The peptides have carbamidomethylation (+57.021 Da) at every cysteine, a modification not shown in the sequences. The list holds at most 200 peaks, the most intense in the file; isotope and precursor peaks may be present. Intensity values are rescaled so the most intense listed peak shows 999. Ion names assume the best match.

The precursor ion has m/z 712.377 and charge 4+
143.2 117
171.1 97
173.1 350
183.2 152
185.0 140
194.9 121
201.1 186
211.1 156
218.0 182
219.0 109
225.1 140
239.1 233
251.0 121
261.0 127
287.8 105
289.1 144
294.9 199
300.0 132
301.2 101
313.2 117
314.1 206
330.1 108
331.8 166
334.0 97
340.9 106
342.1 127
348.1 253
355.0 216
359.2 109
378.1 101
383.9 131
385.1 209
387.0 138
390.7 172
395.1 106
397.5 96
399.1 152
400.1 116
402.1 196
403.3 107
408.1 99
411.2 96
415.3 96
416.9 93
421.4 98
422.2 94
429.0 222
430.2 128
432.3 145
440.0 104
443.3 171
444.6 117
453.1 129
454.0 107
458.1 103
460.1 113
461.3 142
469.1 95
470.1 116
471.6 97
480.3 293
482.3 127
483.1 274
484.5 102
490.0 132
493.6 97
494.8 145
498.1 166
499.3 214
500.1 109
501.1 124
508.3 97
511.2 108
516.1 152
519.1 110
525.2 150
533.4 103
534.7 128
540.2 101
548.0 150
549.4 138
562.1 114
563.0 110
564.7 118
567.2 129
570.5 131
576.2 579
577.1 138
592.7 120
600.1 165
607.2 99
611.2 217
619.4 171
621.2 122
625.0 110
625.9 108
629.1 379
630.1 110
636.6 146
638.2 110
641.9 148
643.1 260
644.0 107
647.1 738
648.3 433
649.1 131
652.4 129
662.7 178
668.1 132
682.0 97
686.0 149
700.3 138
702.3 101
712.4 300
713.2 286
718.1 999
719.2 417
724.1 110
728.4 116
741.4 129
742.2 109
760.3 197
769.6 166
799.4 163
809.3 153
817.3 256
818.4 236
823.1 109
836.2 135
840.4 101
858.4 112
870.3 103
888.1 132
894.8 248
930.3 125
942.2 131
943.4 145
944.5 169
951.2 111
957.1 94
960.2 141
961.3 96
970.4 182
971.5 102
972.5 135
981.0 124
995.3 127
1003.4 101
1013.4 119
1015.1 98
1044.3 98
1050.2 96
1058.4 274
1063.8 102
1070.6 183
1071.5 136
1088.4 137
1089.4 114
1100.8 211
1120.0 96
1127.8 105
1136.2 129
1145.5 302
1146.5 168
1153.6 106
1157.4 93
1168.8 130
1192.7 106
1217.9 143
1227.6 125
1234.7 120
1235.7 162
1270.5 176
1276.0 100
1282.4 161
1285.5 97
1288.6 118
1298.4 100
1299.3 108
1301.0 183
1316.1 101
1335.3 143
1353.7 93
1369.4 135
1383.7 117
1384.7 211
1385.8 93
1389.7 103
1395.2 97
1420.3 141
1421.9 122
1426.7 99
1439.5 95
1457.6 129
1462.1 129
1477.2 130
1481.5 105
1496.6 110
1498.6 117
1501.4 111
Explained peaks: a2 at 173.1, y2 at 218.0, y3 at 289.1, y5 at 519.1, b5 at 548.0, y6 at 576.2, y6 isotope at 577.1, y14²⁺ at 641.9, y7 or b6 at 647.1, y8 at 718.1, y8 isotope at 719.2, b7 at 760.3, y9 at 817.3, y10 at 930.3, b9 at 960.2, b9 isotope at 961.3, y12 at 1088.4, y12 isotope at 1089.4, b23²⁺ at 1136.2, y13 at 1145.5, y13 isotope at 1146.5, y14 at 1282.4, y15 at 1383.7
Plausible peptides:
  LSMESVLVTVTATMTHGSALVAAGTEAAK (0.99)
Molecular formula: C121H208N32O42S2
Calculated monoisotopic mass: 2845.4565 Da
Source protein: Uncharacterized protein ORF123 (ORF123, F1D1E6)
Position in protein: 18-46
Order not shown by the fragments: L1-S5, V6-L7, V8-T9, V10-M14, S18-A19, T25-E26, A28-K29

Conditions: The study covers Vibrio cholerae O1 biovar El Tor str. N16961 and Vibrio phage ICP1_2006_E. Recorded for this sample: strain: ICP1_2006_Dha_E deltaCRISPR deltacas2-3; material: purified ICP1 virions; genotype: PLE-negative host; treatment: infection with ICP1_2006_Dha_E deltaCRISPR deltacas2-3 at MOI 2.5. Cleavage enzyme: trypsin. Mass spectrometer: Orbitrap Fusion Lumos. Fragmentation method: HCD. Fragment m/z values are accurate only to about 0.5.